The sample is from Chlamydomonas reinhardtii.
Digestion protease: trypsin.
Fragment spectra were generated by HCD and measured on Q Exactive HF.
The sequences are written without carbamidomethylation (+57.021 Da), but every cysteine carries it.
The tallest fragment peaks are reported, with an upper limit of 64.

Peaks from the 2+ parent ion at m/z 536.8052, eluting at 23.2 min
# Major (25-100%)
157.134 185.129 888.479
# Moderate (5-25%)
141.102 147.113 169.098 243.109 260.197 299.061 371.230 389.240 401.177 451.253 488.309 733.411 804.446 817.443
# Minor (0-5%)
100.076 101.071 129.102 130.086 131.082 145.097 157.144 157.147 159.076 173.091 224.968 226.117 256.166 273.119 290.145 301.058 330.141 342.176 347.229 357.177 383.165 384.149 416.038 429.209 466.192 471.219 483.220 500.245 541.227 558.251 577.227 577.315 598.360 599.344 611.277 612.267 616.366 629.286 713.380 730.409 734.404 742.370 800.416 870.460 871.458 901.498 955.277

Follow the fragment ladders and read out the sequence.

The precursor's neutral mass is 1071.596 Da, given m/z 536.8052 and charge 2+.

y ions, from the C-terminus, starting at water plus a proton (19.018):
y1 147.113: +128.095 = K
y2 260.197: +113.084 = L/I
y3 389.240: +129.043 = E
y4 488.309: +99.069 = V
y5 616.366: +128.057 = Q
y6 730.409: +114.043 = N
y7 817.443: +87.034 = S
y8 888.479: +71.036 = A
From the final y ion to the full peptide (MH+): 184.12 = a gap that could be A + L/I

b ions in order from the N-terminus, measured from a proton (1.007):
b2 185.129: +184.122 = a gap that could be A + L/I
b3 256.166: +71.037 = A

Putting the steps together: {184.122}ASNQVELK. This is not a full sequence. I and L are not distinguished.

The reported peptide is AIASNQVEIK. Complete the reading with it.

- AI: calculated 184.121, observed 184.122
Whole peptide: calculated 1071.592 Da, measured 1071.596.

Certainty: very strong
Identified fragments: a2 157.134 | b2 185.129 | y8 888.479 | y7 817.443 | y1 147.113 | y2 260.197 | y3 389.240 | internal ASNQ 401.177 | y4 488.309 | y3-H2O 371.230 | internal NQ 243.109 | b3 256.166 | y6 730.409 | y1-H2O 129.102 | y1-NH3 130.086 | internal SNQ 330.141 | internal AS 159.076 | y5 616.366 | y8-NH3 871.458 | internal QVE 357.177 | internal AS-CO 131.082 | internal SNQV 429.209 | immonium Q 101.071 | internal NQVE 471.219 | y5-NH3 599.344 | internal NQV 342.176 | y6-NH3 713.380 | internal ASN 273.119 | y5-H2O 598.360 | y7-NH3 800.416
Likely interfering peptide: ATPAGVTESIK, charge 2, m/z 537.30; its peaks: b2 173.091 | y3 347.229 | y7 733.411 | y8 804.446 | y9 901.498